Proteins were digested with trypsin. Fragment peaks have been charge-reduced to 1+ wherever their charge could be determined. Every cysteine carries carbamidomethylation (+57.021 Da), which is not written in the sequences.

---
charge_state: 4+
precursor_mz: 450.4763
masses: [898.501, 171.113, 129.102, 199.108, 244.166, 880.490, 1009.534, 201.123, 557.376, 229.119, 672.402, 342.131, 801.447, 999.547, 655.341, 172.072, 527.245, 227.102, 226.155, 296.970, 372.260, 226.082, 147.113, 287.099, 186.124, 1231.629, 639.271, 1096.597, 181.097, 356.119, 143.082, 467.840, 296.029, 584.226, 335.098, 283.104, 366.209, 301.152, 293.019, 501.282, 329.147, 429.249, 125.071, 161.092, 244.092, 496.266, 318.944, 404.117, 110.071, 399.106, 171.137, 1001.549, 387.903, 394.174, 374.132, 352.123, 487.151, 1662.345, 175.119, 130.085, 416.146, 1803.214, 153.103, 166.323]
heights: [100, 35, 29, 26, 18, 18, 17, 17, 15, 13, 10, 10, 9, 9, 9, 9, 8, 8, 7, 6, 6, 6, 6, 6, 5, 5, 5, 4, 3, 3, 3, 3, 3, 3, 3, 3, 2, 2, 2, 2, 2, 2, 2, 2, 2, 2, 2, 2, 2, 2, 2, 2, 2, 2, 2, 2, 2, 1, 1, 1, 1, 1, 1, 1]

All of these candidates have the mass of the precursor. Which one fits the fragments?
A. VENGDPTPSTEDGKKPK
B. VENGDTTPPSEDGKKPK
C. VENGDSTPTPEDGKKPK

Final answer: C, VENGDSTPTPEDGKKPK. Matches among the b and y ions: 7 for A, 7 for B and 11 for C.

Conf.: 99%
Peaks accounted for: 147.113: y1 | 244.166: y2 | 372.260: y3 | 557.376: y5 | 672.402: y6 | 801.447: y7 | 898.501: y8 | 999.547: y9 | 1096.597: y10 | 366.209: y10 3+ | 229.119: b2 | 129.102: y1-H2O | 130.085: y1-NH3 | 226.155: y2-H2O | 880.490: y8-H2O | 584.226: b6-H2O | 201.123: a2 | 171.113: TP-CO internal | 172.072: NG internal | 181.097: TP-H2O internal | 186.124: GK internal | 199.108: TP internal | 226.082: EN-H2O internal | 227.102: PE internal | 244.092: EN internal | 287.099: NGD internal | 301.152: DGK internal | 342.131: PED internal | 374.132: NGDS internal | 429.249: DGKK internal | 527.245: PEDGK internal | 655.341: PEDGKK internal